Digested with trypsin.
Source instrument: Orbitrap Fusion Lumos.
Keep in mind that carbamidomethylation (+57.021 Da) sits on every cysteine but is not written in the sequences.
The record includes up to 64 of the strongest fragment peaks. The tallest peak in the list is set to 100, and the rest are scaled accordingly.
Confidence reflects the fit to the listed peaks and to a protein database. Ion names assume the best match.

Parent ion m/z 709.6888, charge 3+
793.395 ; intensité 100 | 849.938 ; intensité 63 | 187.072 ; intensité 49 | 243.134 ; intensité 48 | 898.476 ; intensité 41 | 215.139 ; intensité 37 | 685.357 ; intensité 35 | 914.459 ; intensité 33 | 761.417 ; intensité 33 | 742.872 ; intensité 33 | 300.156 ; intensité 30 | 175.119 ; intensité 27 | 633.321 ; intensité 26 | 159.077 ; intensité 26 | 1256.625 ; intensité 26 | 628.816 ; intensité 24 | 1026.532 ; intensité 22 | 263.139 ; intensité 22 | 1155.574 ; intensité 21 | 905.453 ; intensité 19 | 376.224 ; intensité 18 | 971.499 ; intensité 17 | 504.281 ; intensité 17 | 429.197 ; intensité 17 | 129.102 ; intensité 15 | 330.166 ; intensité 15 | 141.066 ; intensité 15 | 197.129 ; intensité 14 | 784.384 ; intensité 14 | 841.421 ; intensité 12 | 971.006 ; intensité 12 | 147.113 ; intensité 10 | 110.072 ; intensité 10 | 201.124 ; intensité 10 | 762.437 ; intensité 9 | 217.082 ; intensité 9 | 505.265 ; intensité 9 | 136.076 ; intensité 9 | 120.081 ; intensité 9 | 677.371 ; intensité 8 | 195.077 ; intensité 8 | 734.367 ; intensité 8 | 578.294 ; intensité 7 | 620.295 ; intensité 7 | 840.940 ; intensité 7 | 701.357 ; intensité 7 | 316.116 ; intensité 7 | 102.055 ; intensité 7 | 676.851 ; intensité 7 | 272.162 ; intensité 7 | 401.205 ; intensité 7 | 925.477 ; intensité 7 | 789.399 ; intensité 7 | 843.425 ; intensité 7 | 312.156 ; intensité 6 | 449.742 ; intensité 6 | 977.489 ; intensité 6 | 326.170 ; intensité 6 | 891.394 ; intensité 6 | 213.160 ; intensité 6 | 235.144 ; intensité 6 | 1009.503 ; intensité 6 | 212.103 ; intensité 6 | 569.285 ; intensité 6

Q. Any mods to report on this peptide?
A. No modification to report.

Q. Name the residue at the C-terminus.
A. Arginine (R)

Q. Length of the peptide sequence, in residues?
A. Residue count: 18.

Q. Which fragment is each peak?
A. [(102.055, "imm(E)"), (110.072, "imm(H)"), (159.077, "a2"), (175.119, "y1"), (187.072, "b2"), (197.129, "internal-IT-H2O"), (201.124, "internal-TV"), (215.139, "internal-IT"), (217.082, "internal-TD"), (243.134, "internal-EL"), (272.162, "a3"), (300.156, "b3"), (312.156, "internal-ITD-H2O"), (330.166, "internal-ITD"), (401.205, "a4"), (429.197, "b4"), (449.742, "y7^2"), (504.281, "y4"), (569.285, "y9-H2O^2"), (578.294, "y9^2"), (628.816, "y10^2"), (633.321, "y5"), (676.851, "y11-NH3^2"), (685.357, "y11^2"), (742.872, "y12^2"), (761.417, "y6"), (784.384, "y13-H2O^2"), (793.395, "y13^2"), (840.940, "y14-H2O^2"), (841.421, "y14-NH3^2"), (849.938, "y14^2"), (898.476, "y7"), (905.453, "y15-H2O^2"), (914.459, "y15^2"), (971.006, "y16^2"), (971.499, "y16^2 isotope"), (1009.503, "y8-NH3"), (1026.532, "y8"), (1155.574, "y9"), (1256.625, "y10")]

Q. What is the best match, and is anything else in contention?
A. GELEITDLTEQHKETVER, high

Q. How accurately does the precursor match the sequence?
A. The calculated m/z is 709.6903, so the error is -2.1 ppm.

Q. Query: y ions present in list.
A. y1, y4, y5, y6, y7, y8, y9, y10, y11, y12, y13, y14, y15 and y16.